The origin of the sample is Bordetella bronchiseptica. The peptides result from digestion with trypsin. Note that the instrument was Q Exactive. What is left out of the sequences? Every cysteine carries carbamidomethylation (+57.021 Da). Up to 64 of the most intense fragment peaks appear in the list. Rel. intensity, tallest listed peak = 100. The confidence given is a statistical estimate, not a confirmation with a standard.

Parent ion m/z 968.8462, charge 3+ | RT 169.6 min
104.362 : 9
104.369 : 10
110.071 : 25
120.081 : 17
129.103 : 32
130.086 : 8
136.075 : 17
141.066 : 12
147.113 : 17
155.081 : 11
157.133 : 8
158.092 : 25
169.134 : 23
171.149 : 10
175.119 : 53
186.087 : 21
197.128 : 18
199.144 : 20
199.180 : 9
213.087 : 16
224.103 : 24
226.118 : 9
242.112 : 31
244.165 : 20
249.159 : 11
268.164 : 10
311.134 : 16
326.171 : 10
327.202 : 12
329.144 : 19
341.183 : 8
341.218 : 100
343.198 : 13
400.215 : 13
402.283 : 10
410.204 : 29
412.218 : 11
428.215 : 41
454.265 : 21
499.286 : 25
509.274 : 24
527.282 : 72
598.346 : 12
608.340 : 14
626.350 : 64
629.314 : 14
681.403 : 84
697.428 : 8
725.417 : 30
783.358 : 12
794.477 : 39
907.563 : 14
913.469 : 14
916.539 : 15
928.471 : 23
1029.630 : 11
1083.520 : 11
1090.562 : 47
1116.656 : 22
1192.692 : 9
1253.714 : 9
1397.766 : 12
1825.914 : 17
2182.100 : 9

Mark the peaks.
110.071 is H immonium, 155.081 is int. PG, 158.092 is y1-NH3, 169.134 is a2, 171.149 is int. VV-CO, 175.119 is y1, 197.128 is b2, 199.144 is int. VV, 224.103 is int. PSG-H2O, 242.112 is int. PSG, 329.144 is int. PSGS, 341.183 is b4, 343.198 is int. GSVV, 402.283 is y3, 410.204 is b5-H2O, 428.215 is b5, 499.286 is a6, 509.274 is b6-H2O, 527.282 is b6, 608.340 is b7-H2O, 626.350 is b7, 697.428 is a8, 725.417 is b8, 913.469 is y17 2+, 916.539 is y8, 1029.630 is y9, 1090.562 is y21 2+, 1116.656 is y10, 1253.714 is y11, 1397.766 is y13, 1825.914 is y17

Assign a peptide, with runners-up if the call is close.
VPSGSVVVPGSLPSEDGSHSLACAVIVKR (confidence 0.99)

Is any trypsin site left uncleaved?
Yes, 1; the enzyme did not cut after K28.

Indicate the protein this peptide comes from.
2,3,4,5-tetrahydropyridine-2,6-dicarboxylate N-succinyltransferase (dapD, P0A4U9), residues 228 to 256.

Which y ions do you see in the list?
y1, y3, y8, y9, y10, y11, y13, y17 and y21.

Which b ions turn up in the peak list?
b2, b4, b5, b6, b7 and b8.